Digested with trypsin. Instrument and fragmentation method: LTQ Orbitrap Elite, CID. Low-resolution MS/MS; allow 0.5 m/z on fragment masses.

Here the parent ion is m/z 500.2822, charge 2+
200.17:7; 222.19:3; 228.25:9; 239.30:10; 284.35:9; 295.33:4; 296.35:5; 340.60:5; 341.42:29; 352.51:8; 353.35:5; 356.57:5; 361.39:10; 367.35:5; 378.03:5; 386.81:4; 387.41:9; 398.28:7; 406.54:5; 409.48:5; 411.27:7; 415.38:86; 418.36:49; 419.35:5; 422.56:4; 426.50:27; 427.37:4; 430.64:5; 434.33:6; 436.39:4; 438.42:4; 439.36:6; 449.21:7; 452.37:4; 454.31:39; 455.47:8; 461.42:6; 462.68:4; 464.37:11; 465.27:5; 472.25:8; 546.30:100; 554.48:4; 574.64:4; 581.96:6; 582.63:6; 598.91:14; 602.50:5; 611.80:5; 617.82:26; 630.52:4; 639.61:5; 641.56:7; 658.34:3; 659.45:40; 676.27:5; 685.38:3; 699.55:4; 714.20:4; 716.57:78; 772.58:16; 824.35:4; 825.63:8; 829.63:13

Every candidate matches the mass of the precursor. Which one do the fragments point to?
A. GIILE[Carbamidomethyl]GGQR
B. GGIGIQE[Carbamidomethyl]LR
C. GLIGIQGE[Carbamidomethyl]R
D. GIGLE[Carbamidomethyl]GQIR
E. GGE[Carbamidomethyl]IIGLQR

Candidate C: GLIGIQGE[Carbamidomethyl]R.

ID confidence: 90%
Marked peaks: 284.35 = b3; 341.42 = b4; 361.39 = y2; 415.38 = y7^2+; 418.36 = y3; 419.35 = y3 M+1; 426.50 = a5; 436.39 = b5-18; 454.31 = b5; 455.47 = b5 M+1; 472.25 = y8^2+; 546.30 = y4; 554.48 = a6; 582.63 = b6; 639.61 = b7; 641.56 = y5-18; 659.45 = y5; 716.57 = y6; 825.63 = b8; 829.63 = y7